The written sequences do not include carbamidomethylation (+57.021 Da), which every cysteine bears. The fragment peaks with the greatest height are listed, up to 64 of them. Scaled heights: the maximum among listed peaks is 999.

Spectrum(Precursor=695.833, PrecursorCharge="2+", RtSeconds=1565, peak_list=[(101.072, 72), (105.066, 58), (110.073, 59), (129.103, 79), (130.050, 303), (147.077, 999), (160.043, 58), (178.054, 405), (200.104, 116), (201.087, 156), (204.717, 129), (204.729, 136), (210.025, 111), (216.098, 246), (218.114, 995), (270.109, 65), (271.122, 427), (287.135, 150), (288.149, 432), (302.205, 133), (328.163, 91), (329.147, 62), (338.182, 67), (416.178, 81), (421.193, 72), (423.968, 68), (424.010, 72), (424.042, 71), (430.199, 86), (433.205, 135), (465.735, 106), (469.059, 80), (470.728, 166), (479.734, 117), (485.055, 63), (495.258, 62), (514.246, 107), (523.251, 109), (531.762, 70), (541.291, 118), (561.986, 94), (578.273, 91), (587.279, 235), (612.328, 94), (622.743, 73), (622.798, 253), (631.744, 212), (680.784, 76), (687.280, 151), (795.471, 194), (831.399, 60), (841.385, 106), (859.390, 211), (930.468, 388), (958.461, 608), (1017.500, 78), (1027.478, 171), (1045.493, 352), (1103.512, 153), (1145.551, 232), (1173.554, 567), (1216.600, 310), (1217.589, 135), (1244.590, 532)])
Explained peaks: 147.077: y1; 218.114: y2; 433.205: y4; 1103.512: y11; 288.149: b2; 541.291: b5; 612.328: b6; 859.390: b8; 430.199: b8^2; 958.461: b9; 479.734: b9^2; 1045.493: b10; 523.251: b10^2; 1173.554: b11; 587.279: b11^2; 1244.590: b12; 622.798: b12^2; 130.050: y1-NH3; 200.104: y2-H2O; 201.087: y2-NH3; 328.163: y3-H2O; 329.147: y3-NH3; 416.178: y4-NH3; 271.122: b2-NH3; 841.385: b8-H2O; 421.193: b8-H2O^2; 470.728: b9-H2O^2; 1027.478: b10-H2O; 514.246: b10-H2O^2; 578.273: b11-H2O^2; 831.399: a8; 930.468: a9; 1017.500: a10; 1145.551: a11; 1216.600: a12; 216.098: internal SQ; 287.135: internal SQA; 101.072: Imm-Q
Leading candidate: MRPGVACSVSQAQ [firm]
Modified residues: only the fixed ones
Elemental formula: C55H95N19O19S2
Calculated monoisotopic mass: 1389.6493 Da
Share of listed intensity explained: 77%
Cleavages seen: 8 of 12
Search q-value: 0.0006
Neutral mass: 1389.651 Da
Peptide ends: one end was not made by the enzyme
Order not fixed by the main ion series: M1-R2, P3-V5, C7-S8

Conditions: This sample is of Homo sapiens origin. Experimental condition: strain: NB4; material: cells; extract: neutravidin pulldown of biotinylated proteins; method: BioID, label-free DDA, Q Exactive HF-X. Protease: trypsin. The experiment used HCD for fragmentation.